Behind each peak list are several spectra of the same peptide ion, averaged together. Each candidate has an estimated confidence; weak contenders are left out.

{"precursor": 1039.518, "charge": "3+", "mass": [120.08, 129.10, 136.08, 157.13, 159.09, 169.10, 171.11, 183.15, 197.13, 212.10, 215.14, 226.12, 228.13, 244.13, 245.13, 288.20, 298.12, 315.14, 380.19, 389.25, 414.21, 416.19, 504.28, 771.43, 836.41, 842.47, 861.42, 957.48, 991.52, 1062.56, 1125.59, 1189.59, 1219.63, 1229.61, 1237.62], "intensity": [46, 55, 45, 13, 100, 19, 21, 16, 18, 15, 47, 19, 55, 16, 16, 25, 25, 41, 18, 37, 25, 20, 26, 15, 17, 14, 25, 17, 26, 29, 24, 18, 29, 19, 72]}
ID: LNWQTPPANSSIATLEAEMATLC[Carbamidomethyl]IDGGKK
Conf.: strong
Chemical formula: C134H218N36O45S2 | Calculated monoisotopic mass: 3115.5318 Da | Backbone bonds with an ion: 7 of 28 | From protein: ATP-dependent RNA helicase DbpA (dbpA, P21693) | Organism: Escherichia coli | Stretches of unproven order: L1-N2, Q4-T5, P6-M19, T21-I24, G26-K29
Interpreted peaks:
y1-H2O	129.10
W immonium	159.09
b2	228.13
y5-NH3^2	244.13
y7-H2O^2	380.19
y4	389.25
b3	414.21
internal-WQT	416.19
y5	504.28
y9	991.52
y10	1062.56
y24^2	1237.62

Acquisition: The specimen is from Escherichia coli. Fragmentation used: HCD.